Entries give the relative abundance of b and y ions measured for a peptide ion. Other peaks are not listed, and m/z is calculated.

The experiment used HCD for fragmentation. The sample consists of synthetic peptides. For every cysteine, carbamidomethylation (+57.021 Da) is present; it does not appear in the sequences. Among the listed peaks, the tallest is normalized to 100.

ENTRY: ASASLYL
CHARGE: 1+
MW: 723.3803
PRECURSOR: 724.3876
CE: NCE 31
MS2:
159.076|55 <b2+>
230.114|13 <b3+>
295.165|100 <y2+>
317.146|87 <b4+>
430.230|34 <b5+>
593.293|15 <b6+>
//

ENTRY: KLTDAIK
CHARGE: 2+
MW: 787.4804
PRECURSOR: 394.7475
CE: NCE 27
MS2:
147.113|64 <y1+>
242.186|11 <b2+>
260.197|16 <y2+>
331.234|25 <y3+>
343.234|2 <b3+>
446.261|10 <y4+>
458.261|14 <b4+>
529.298|25 <b5+>
547.309|90 <y5+>
642.382|28 <b6+>
660.393|100 <y6+>
//

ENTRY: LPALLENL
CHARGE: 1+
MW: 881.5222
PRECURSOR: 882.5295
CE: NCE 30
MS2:
211.144|17 <b2+>
246.145|9 <y2+>
282.181|100 <b3+>
375.187|9 <y3+>
395.265|82 <b4+>
508.349|24 <b5+>
637.392|25 <b6+>
751.435|15 <b7+>
769.445|18 <y7+>
//

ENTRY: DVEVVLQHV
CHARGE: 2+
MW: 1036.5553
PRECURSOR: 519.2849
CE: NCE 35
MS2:
118.086|2 <y1+>
215.103|71 <b2+>
248.648|1 <y4++>
255.145|100 <y2+>
298.182|5 <y5++>
344.145|59 <b3+>
383.204|20 <y3+>
443.214|14 <b4+>
496.288|44 <y4+>
542.282|2 <b5+>
595.356|44 <y5+>
694.425|23 <y6+>
823.467|24 <y7+>
//

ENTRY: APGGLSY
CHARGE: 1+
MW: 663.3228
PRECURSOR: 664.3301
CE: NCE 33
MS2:
169.097|26 <b2+>
182.081|9 <y1+>
226.119|16 <b3+>
269.113|39 <y2+>
283.140|90 <b4+>
396.224|100 <b5+>
483.256|34 <b6+>
593.293|94 <y6+>
//

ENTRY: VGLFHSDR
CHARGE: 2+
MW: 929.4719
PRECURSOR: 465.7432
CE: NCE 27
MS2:
157.097|8 <b2+>
175.119|16 <y1+>
257.622|25 <y4++>
270.181|25 <b3+>
290.146|3 <y2+>
331.156|49 <y5++>
377.178|33 <y3+>
378.687|1 <b7++>
387.698|35 <y6++>
416.209|100 <y7++>
417.250|2 <b4+>
514.237|73 <y4+>
554.309|6 <b5+>
641.341|1 <b6+>
661.305|58 <y5+>
756.367|5 <b7+>
774.389|20 <y6+>
831.411|23 <y7+>
//

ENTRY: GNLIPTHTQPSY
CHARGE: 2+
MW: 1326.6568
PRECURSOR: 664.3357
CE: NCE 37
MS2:
172.072|100 <b2+>
182.081|5 <y1+>
269.113|11 <y2+>
285.156|55 <b3+>
366.166|18 <y3+>
398.240|1 <b4+>
494.225|2 <y4+>
732.331|4 <y6+>
930.432|8 <y8+>
1043.516|1 <y9+>
//

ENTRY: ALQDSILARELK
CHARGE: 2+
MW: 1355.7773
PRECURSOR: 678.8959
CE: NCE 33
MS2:
147.113|31 <y1+>
185.128|28 <b2+>
260.197|19 <y2+>
313.187|10 <b3+>
365.235|3 <y6++>
428.214|8 <b4+>
465.293|7 <y8++>
515.246|8 <b5+>
522.806|3 <y9++>
545.341|14 <y4+>
586.835|41 <y10++>
616.378|40 <y5+>
628.330|3 <b6+>
643.377|17 <y11++>
729.462|57 <y6+>
842.546|27 <y7+>
929.578|64 <y8+>
968.552|4 <b9+>
1044.605|100 <y9+>
1097.595|22 <b10+>
1172.663|45 <y10+>
1210.679|11 <b11+>
//

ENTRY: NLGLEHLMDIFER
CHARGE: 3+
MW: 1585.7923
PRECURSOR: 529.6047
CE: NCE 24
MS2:
175.119|2 <y1+>
226.119|1 <y3++>
228.134|14 <b2+>
285.156|2 <b3+>
304.162|1 <y2+>
451.230|5 <y3+>
530.766|5 <y8++>
564.314|4 <y4+>
595.287|5 <y9++>
651.829|4 <y10++>
679.341|6 <y5+>
680.340|100 <y11++>
736.882|5 <y12++>
810.381|7 <y6+>
923.466|3 <y7+>
1060.524|1 <y8+>
//

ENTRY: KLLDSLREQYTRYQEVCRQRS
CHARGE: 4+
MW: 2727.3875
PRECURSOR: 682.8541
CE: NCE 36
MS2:
106.050|14 <y1+>
242.186|32 <b2+>
262.151|18 <y2+>
273.659|9 <y4++>
355.270|14 <b3+>
390.210|23 <y3+>
403.208|100 <y6++>
470.297|27 <b4+>
591.953|59 <y13+++>
613.291|18 <y9++>
706.341|14 <y5+>
724.696|14 <y16+++>
753.706|45 <y17+++>
792.049|14 <y18+++>
829.743|86 <y19+++>
867.438|50 <y20+++>
962.500|14 <b15++>
//

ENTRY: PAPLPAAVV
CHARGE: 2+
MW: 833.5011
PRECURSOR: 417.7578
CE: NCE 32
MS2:
118.086|37 <y1+>
169.097|31 <b2+>
217.155|28 <y2+>
266.150|27 <b3+>
379.234|100 <b4+>
476.287|8 <b5+>
547.324|67 <b6+>
618.361|80 <b7+>
717.429|5 <b8+>
//

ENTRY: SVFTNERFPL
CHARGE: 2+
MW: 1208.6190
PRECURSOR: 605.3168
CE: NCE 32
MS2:
187.108|48 <b2+>
229.155|47 <y2+>
334.176|6 <b3+>
376.223|4 <y3+>
438.732|3 <y7++>
512.267|5 <y8++>
532.324|16 <y4+>
661.367|21 <y5+>
775.410|61 <y6+>
834.410|13 <b7+>
876.457|89 <y7+>
981.479|9 <b8+>
1023.526|100 <y8+>
//

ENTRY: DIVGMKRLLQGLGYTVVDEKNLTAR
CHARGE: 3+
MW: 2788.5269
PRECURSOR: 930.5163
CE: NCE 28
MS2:
175.119|33 <y1+>
229.118|67 <b2+>
823.458|67 <b15++>
831.468|33 <y7+>
872.993|67 <b16++>
922.527|33 <b17++>
946.495|100 <y8+>
980.040|33 <b18++>
1045.564|100 <y9+>
//

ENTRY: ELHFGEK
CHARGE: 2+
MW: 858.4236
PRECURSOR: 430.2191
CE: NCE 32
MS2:
147.113|59 <y1+>
276.155|11 <y2+>
309.156|85 <y5++>
333.177|51 <y3+>
365.698|15 <y6++>
380.193|34 <b3+>
480.245|100 <y4+>
584.283|15 <b5+>
617.304|63 <y5+>
713.325|7 <b6+>
730.388|17 <y6+>
//